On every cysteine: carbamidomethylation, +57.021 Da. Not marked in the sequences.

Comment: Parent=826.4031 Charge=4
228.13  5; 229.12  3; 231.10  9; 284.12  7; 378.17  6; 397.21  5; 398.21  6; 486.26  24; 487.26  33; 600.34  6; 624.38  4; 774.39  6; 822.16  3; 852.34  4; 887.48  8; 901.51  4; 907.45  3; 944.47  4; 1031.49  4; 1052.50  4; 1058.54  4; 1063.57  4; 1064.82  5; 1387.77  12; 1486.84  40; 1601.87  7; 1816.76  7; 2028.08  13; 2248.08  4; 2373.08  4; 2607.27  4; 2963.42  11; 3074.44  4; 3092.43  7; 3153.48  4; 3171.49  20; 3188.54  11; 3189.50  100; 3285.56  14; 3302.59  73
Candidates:
- IPEDEIWQPEPESLDVPARPITSTFLER plus a calcium ion in place of two protons (+37.947 Da), site not determined [about even, 40%]
Peak annotations:
1063.57: y9+
1387.77: y12+ +PAR
1486.84: y13+ +V
1601.87: y14+ +D
2028.08: y18+
2963.42: y25+
1031.49: y26+++ +E
3189.50: y27+ +P
1816.76: b15+
3074.44: y26-H2O+
3171.49: y27-H2O+
3302.59: p+
229.12: internal LD

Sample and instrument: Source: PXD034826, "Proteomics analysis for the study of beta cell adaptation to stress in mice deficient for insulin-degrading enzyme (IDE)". Sample source (organism): Mus musculus. Experimental condition: strain: NOD; material: pancreatic islets. Digested with trypsin. These spectra were measured on timsTOF. Fragment peaks have been charge-reduced to 1+ wherever their charge could be determined.